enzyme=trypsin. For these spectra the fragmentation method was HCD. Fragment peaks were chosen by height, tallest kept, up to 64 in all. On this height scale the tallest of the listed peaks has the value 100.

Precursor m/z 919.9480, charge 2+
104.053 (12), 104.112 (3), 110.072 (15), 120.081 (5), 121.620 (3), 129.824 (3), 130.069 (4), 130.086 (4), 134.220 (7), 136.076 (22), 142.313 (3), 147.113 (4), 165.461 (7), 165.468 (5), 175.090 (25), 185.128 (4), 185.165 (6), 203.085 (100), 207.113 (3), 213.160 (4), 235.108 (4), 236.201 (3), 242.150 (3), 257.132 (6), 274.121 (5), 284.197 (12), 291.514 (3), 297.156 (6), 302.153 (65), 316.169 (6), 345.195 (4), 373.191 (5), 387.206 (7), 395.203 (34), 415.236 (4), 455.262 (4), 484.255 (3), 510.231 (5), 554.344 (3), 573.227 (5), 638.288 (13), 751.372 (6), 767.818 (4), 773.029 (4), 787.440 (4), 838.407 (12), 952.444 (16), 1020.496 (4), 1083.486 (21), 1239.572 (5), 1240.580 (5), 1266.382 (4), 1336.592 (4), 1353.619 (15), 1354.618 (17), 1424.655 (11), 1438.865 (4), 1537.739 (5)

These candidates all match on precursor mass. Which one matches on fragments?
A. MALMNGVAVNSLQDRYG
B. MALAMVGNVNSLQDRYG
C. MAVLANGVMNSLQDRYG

Answer: C
b and y ions matched to peaks: 8 for A, 9 for B and 14 for C.

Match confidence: secure, 99%
Assignments:
  203.09 b_2+
  302.15 b_3+
  395.20 y_3+
  175.09 a_2+
  136.08 Y immonium
  1083.49 y_9+
  1354.62 y_12+ M+1
  952.44 y_8+
  1353.62 y_12+
  638.29 y_5+
  104.05 M immonium
  838.41 y_7+
  284.20 int(AVL)
  1424.66 y_13+
  751.37 y_6+
  185.17 int(VL-CO)
  510.23 y_4+
  1240.58 y_11+ M+1
  1239.57 y_11+
  1537.74 y_14+
  185.13 int(LA)
  1336.59 y_12-NH3+
  213.16 int(VL)
  415.24 b_4+
  242.15 int(LQ)